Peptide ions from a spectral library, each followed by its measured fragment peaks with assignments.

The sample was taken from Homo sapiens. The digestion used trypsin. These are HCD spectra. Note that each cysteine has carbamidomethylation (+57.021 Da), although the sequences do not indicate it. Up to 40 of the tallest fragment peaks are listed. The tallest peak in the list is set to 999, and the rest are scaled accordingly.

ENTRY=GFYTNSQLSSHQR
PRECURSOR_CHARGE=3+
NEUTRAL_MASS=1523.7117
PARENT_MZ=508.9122
| m/z | Abundance | ion |
| :-: | :-: | :-: |
| 110.0718 | 536 | H immonium |
| 120.0813 | 724 | F immonium |
| 122.4561 | 50 |  |
| 136.0762 | 734 | Y immonium |
| 164.6700 | 66 |  |
| 175.1196 | 89 | y1 |
| 177.1026 | 719 | a2 |
| 178.3982 | 55 |  |
| 189.0675 | 59 |  |
| 192.1021 | 79 |  |
| 205.0977 | 93 | b2 |
| 210.1990 | 123 |  |
| 210.2109 | 999 |  |
| 235.1199 | 52 |  |
| 235.1329 | 57 |  |
| 235.4001 | 48 |  |
| 237.1238 | 74 |  |
| 254.2442 | 62 |  |
| 261.0265 | 56 |  |
| 281.1466 | 50 |  |
| 289.1678 | 49 |  |
| 303.1772 | 59 | y2 |
| 394.1739 | 57 |  |
| 471.7431 | 84 | y8(2+) |
| 481.2703 | 47 |  |
| 526.1697 | 55 |  |
| 527.2703 | 110 | y4 |
| 528.7622 | 104 | y9(2+) |
| 579.2859 | 362 | y10(2+) |
| 614.3022 | 278 | y5 |
| 651.8177 | 61 | y11-H2O(2+) |
| 652.3162 | 65 | y11-NH3(2+) |
| 660.8190 | 326 | y11(2+) |
| 727.3828 | 349 | y6 |
| 855.4509 | 65 | y7 |
| 942.4722 | 86 | y8 |
| 1124.0139 | 66 |  |
| 1315.5653 | 65 |  |
Probability correct: 0.99

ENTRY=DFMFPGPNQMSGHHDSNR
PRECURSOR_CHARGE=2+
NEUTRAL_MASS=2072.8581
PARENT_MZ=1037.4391
| m/z | Abundance | ion |
| :-: | :-: | :-: |
| 104.0532 | 95 | M immonium |
| 120.0807 | 73 | F immonium |
| 138.0548 | 37 |  |
| 155.0697 | 41 |  |
| 175.1185 | 57 | y1 |
| 235.1073 | 195 | a2 |
| 251.1204 | 44 |  |
| 263.1022 | 647 | b2 |
| 289.1622 | 36 | y2 |
| 349.1199 | 104 |  |
| 366.1771 | 22 | int PGPN |
| 376.1932 | 201 | y3 |
| 394.1423 | 300 | b3 |
| 491.2199 | 117 | y4 |
| 494.2339 | 49 | int PGPNQ |
| 541.2099 | 38 | b4 |
| 604.2975 | 40 |  |
| 628.2783 | 206 | y5 |
| 690.2957 | 189 | y12(2+) |
| 710.2949 | 44 | y13-NH3(2+) |
| 718.8065 | 158 | y13(2+) |
| 758.3303 | 104 | y14-H2O(2+) |
| 758.8223 | 171 | y14-NH3(2+) |
| 765.3370 | 58 | y6 |
| 767.3325 | 999 | y14(2+) |
| 822.3590 | 72 | y7 |
| 832.3542 | 51 | y15-NH3(2+) |
| 840.8655 | 188 | y15(2+) |
| 906.3776 | 52 | b8 |
| 909.3930 | 113 | y8 |
| 1029.4391 | 40 |  |
| 1040.4329 | 97 | y9 |
| 1130.5743 | 34 |  |
| 1158.4811 | 67 |  |
| 1168.4663 | 40 |  |
| 1379.5653 | 50 |  |
| 1436.6029 | 92 | y13 |
| 1437.5874 | 48 |  |
| 1516.6112 | 36 |  |
| 1533.6571 | 380 | y14 |
Probability correct: 0.99